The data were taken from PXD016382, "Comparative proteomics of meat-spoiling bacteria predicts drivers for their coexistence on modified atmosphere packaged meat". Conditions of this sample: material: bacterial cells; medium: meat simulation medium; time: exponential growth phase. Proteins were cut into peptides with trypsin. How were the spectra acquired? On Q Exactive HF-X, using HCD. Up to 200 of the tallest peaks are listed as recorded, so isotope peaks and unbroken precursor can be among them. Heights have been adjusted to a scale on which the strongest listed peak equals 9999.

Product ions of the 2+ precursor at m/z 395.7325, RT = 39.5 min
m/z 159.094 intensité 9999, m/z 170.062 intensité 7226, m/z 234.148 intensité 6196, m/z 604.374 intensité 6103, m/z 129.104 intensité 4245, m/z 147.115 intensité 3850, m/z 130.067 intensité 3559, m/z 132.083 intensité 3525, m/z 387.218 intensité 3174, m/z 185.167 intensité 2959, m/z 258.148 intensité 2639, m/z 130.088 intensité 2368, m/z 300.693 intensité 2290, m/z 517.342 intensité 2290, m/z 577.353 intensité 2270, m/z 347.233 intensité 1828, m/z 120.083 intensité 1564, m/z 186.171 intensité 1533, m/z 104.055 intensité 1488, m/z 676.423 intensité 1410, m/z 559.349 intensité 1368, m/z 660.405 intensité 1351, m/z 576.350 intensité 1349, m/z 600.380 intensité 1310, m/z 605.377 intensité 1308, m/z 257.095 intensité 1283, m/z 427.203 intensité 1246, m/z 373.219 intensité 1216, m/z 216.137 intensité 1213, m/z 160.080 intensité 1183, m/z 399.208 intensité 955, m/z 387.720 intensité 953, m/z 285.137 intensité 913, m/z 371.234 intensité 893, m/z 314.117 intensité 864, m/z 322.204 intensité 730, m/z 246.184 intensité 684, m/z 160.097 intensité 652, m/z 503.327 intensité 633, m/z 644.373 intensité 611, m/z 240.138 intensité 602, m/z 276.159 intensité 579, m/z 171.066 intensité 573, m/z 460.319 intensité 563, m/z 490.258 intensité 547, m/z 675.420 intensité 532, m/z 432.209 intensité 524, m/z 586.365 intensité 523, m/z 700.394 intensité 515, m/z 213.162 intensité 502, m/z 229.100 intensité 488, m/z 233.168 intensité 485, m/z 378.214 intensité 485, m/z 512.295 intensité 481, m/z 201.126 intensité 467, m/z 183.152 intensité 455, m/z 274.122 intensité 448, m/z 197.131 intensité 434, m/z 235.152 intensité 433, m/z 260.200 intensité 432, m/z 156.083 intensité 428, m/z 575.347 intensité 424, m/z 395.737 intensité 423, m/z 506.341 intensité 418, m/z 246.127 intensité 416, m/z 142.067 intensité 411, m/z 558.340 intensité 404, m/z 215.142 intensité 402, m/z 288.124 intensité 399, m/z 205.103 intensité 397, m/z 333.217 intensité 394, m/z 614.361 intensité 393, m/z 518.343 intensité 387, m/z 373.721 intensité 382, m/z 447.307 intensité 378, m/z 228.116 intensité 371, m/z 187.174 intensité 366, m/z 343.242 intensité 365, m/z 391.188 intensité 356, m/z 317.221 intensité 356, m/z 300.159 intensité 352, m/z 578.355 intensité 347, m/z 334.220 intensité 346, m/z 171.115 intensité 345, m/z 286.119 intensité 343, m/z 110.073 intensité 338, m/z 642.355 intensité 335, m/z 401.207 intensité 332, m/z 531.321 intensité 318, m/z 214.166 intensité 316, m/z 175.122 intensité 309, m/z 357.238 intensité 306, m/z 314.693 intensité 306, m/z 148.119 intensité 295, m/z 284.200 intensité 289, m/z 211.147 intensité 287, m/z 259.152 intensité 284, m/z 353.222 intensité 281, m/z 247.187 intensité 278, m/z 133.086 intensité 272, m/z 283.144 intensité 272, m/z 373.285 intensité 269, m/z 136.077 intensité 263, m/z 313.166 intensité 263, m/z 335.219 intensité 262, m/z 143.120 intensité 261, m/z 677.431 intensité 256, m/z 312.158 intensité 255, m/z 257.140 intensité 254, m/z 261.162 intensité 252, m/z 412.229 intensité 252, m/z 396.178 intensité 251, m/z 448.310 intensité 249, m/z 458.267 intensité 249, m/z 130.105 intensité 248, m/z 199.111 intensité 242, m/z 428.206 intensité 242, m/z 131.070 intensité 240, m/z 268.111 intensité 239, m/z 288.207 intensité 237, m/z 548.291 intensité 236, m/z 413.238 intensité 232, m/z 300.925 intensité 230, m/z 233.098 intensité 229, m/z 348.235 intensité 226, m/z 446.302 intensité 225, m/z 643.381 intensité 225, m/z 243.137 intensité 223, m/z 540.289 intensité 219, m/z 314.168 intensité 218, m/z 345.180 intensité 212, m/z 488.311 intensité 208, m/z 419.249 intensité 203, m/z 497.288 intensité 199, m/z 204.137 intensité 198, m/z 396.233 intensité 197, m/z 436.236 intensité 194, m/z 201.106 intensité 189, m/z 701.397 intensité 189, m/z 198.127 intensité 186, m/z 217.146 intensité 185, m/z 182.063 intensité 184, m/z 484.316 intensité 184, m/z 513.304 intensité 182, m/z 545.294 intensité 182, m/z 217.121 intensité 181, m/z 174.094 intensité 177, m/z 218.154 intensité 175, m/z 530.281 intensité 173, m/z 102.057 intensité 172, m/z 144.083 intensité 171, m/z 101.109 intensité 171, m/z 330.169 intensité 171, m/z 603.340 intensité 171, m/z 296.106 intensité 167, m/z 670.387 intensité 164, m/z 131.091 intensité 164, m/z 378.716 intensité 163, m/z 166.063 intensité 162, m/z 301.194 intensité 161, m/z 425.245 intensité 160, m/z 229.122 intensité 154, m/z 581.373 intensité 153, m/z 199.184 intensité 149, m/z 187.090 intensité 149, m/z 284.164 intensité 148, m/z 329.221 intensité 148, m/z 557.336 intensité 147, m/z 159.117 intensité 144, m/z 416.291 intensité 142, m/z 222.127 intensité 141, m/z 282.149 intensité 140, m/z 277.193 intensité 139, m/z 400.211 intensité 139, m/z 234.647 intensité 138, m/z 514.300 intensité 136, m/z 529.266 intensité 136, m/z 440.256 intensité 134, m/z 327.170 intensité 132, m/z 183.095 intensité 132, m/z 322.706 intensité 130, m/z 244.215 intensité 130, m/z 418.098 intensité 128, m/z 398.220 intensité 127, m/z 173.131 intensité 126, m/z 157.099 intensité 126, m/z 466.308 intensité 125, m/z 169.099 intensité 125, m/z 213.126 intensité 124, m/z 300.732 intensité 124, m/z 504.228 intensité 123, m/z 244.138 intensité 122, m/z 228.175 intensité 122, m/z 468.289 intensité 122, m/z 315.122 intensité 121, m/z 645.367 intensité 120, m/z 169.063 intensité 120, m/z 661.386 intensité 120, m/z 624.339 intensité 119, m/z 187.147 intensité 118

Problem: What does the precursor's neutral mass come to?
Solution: Result 789.450 Da; calc: (m/z − 1.00728) × 2.

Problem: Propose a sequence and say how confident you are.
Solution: WSGLISK
Confidence in the match: 99%

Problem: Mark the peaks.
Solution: 147.115 y1, 234.148 y2, 347.233 y3, 460.319 y4, 517.342 y5, 604.374 y6, 274.122 b2, 129.104 y1-H2O, 130.088 y1-NH3, 216.137 y2-H2O, 217.121 y2-NH3, 329.221 y3-H2O, 586.365 y6-H2O, 246.127 a2, 387.218 prec-NH3 2+, 240.138 internal SGL-H2O, 258.148 internal SGL, 284.200 internal GLI, 101.109 immonium K, 159.094 immonium W, 130.105 y1-H2O M+1, 131.091 y1-NH3 M+1, 148.119 y1 M+1, 160.097 immonium W M+1, 235.152 y2 M+1, 259.152 internal SGL M+1, 348.235 y3 M+1, 387.720 prec-NH3 2+ M+1, 518.343 y5 M+1, 605.377 y6 M+1
Probably mixed in: IEKLPIVDEK [z=3] - 243.137 b2, 276.159 y2, 371.234 b3, 391.188 y3, 484.316 b4, 490.258 y4, 581.373 b5, 603.340 y5, 700.394 y6